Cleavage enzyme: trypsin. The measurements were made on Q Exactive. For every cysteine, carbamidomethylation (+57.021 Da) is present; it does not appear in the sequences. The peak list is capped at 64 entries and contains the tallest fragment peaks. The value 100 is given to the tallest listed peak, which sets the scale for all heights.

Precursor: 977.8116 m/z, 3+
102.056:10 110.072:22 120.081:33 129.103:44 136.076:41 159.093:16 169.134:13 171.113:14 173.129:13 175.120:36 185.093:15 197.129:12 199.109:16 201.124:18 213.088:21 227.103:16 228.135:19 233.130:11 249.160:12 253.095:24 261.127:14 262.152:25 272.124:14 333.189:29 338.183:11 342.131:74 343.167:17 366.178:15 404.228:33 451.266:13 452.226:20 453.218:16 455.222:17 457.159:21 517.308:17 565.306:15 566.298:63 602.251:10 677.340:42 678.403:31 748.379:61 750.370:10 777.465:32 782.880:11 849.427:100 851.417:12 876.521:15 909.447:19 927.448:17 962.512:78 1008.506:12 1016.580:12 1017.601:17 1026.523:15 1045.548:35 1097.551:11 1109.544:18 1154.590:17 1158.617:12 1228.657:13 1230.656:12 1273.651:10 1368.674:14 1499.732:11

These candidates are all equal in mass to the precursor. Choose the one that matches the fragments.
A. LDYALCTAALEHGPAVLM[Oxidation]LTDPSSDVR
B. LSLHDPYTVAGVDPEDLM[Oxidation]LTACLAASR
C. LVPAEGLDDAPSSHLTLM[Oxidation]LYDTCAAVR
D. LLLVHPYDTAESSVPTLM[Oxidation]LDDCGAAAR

B
b and y ions matched to peaks: 1 for A, 18 for B, 3 for C and 1 for D.

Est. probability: 0.99
Marked peaks:
Imm-E 102.056
Imm-H 110.072
Imm-Y 136.076
internal VA 171.113
a2 173.129
y1 175.120
internal DP-CO 185.093
internal PE-CO 199.109
b2 201.124
internal DP 213.088
internal PE 227.103
internal VAG 228.135
internal HD 253.095
internal LM[Oxidation] 261.127
y2 262.152
internal GVD 272.124
y3 333.189
internal SLH 338.183
internal DPE 342.131
y7-NH3^2 366.178
y4 404.228
b4 451.266
b8-H2O^2 455.222
internal DPED 457.159
y5 517.308
b5 566.298
internal PEDLM[Oxidation] 602.251
y6 677.340
y7 748.379
y8 849.427
b8-H2O 909.447
b8 927.448
y9 962.512
b9-H2O 1008.506
b9 1026.523
y10-CH4SO 1045.548
b10 1097.551
y10 1109.544
b11 1154.590
b13 1368.674